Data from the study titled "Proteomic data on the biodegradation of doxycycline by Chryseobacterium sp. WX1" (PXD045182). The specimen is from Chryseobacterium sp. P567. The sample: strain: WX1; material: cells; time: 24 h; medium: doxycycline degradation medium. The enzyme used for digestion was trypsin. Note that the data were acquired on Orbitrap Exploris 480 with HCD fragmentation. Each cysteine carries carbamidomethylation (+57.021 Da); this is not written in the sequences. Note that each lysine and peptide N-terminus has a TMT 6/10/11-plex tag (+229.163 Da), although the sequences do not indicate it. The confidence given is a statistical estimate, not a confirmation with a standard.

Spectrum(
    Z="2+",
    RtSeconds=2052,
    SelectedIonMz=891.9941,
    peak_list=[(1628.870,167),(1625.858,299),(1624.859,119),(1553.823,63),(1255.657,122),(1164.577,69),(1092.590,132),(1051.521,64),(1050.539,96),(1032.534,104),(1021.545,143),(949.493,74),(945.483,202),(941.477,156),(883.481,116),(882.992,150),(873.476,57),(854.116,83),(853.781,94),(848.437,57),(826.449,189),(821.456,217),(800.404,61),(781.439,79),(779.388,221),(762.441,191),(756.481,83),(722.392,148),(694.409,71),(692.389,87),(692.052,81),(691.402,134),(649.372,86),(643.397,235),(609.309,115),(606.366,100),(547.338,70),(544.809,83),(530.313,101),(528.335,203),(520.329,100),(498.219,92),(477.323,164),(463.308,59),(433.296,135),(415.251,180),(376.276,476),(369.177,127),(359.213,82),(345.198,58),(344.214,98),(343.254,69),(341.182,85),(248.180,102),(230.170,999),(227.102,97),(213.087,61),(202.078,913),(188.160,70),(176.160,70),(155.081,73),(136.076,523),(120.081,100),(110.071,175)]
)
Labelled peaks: 376.28 is y1+ +K, 433.30 is y2+ +G, 520.33 is y3+ +S, 649.37 is y4+ +E, 1092.59 is y8+, 1255.66 is y9+ +Y, 344.21 is b1+ +N, 415.25 is b2+ +A, 528.34 is b3+ +L, 691.40 is b4+ +Y, 762.44 is b5+ +A, 1021.55 is b7+ +MQ, 882.99 is p-H2O++, 883.48 is p-NH3++, 136.08 is imm. Y, 230.17 is intact tag
Rank 1: NALYAMQLESGK
Estimated confidence: confident, 99%
Modifications: only the fixed ones
Elemental formula: C73[13C]8H133N17[15N]2O23S
Calculated mass: 1781.9752 Da
Mass error: -0.8 ppm
Backbone bonds with an ion: 10 of 11
Measured neutral mass: 1781.974 Da
Stretches of unproven order: M6-Q7